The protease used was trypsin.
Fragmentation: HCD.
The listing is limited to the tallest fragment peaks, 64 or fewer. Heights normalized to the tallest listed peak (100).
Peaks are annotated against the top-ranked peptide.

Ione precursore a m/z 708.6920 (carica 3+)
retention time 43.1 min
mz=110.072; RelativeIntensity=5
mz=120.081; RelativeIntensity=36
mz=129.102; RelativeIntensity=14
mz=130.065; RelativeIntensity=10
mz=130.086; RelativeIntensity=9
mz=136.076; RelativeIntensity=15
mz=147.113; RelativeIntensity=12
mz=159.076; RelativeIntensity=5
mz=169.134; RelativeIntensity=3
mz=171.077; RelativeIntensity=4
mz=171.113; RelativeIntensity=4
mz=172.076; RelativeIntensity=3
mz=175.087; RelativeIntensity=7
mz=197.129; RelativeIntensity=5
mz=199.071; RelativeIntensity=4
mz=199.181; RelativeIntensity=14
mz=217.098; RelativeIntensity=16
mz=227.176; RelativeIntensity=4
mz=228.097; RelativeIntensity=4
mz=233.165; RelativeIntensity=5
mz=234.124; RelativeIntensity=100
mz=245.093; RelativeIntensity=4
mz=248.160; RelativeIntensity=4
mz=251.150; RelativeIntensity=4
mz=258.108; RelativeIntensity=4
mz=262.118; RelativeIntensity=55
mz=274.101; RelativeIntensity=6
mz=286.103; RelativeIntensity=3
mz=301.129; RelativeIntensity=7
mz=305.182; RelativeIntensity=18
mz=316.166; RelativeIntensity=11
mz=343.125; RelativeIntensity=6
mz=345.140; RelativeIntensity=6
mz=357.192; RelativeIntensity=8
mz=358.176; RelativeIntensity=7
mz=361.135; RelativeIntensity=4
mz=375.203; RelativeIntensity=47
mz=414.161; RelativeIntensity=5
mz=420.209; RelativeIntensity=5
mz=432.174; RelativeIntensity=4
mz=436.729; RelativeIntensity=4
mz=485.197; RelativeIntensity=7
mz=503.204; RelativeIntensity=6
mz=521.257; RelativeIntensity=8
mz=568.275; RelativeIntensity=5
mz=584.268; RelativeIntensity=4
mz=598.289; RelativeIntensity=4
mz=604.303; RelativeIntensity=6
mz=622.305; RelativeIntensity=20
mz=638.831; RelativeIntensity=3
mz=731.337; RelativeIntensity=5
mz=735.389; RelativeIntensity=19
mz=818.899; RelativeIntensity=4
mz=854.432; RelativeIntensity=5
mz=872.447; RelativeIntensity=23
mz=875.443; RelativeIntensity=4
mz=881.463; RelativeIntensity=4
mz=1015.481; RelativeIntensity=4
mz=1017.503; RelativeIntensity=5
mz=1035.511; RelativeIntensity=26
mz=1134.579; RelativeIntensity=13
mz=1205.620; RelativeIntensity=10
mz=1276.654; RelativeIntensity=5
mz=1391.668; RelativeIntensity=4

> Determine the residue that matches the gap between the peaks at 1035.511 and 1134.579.
The two peaks differ by 99.068; this matches valine (V), residue mass 99.068.

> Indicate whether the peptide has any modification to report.
No modification to report.

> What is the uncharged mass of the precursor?
Neutral mass = 3 × (m/z − 1.00728) = 2123.054 Da.

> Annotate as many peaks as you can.
y1+ +K = 147.113; y2+ +T = 248.160; y3+ +G = 305.182; y4+ +D = 420.209; y5+ +T = 521.257; y6+ +T = 622.305; y7+ +L = 735.389; y8+ +H = 872.447; y8++ = 436.729; y9+ +Y = 1035.511; y10+ +V = 1134.579; y11+ +A = 1205.620; y12+ +A = 1276.654; y12++ = 638.831; y16++ = 818.899; y17++ +I = 875.443; b2+ +NF = 262.118; b3+ +I = 375.203; y1-H2O+ = 129.102; y1-NH3+ = 130.086; y8-H2O+ = 854.432; y9-H2O+ = 1017.503; b2-NH3+ = 245.093; b3-H2O+ = 357.192; b3-NH3+ = 358.176; a2+ = 234.124; int GT = 159.076; int IG = 171.113; int II-CO = 199.181; int II = 227.176; int HL = 251.150; int DAA = 258.108; int YH = 301.129; int SDAA = 345.140; int GTSD = 361.135; Imm-H = 110.072; Imm-F = 120.081; Imm-Y = 136.076

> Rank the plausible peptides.
NFIIGTSDAAVYHLTTDGTK
Probability: 0.99
Competing matches: -